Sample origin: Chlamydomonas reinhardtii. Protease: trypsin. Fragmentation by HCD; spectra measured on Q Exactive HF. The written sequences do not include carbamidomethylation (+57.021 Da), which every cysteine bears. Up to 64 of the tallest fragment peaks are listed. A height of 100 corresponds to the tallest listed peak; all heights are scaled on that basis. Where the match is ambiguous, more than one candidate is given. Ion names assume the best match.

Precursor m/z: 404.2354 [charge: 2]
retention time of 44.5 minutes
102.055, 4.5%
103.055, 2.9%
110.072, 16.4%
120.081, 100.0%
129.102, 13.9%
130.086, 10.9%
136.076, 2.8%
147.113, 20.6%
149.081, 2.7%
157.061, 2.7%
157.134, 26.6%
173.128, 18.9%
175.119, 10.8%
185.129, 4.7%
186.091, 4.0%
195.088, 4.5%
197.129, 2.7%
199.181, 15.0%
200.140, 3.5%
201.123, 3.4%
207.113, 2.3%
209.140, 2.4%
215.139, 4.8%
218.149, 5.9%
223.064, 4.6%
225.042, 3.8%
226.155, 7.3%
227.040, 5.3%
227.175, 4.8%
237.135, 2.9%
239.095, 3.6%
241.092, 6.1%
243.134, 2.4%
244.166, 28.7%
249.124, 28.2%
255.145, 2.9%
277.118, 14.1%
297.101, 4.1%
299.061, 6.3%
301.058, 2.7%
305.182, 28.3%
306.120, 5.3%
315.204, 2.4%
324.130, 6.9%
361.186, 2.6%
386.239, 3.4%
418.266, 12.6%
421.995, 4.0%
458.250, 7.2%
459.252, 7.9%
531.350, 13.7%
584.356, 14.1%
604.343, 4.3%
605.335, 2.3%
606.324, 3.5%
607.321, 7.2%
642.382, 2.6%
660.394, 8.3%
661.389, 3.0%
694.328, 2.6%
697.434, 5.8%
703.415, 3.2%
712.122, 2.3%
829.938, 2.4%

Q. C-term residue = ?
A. Lysine, written K.

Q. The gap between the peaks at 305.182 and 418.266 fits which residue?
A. The gap amounts to 113.084; the matching residue is leucine or isoleucine (L/I) at residue mass 113.084.

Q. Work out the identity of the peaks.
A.
ion	m/z
y1 +K	147.113
y2 +A	218.149
y3 +S	305.182
y4 +I	418.266
y5 +I	531.350
y6 +E	660.394
b2 +FE	277.118
y1-H2O	129.102
y1-NH3	130.086
y2-H2O	200.140
y2-NH3	201.123
y6-H2O	642.382
a2	249.124
internal II-CO	199.181
internal EI-CO	215.139
internal II	227.175
internal EI	243.134
immonium E	102.055
immonium F	120.081

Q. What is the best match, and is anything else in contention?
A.
- FEIISAK - 99%

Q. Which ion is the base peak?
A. Assignment for m/z 120.081: immonium F, i.e. the immonium ion of phenylalanine.

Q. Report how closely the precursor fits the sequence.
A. The calculated value is m/z 404.2342, and the resulting error is +3.0 ppm.

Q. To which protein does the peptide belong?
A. Coiled-coil domain-containing protein 39 (CCDC39, A8IQE0), residues 621 to 627 (other genes whose proteins hold it: 1).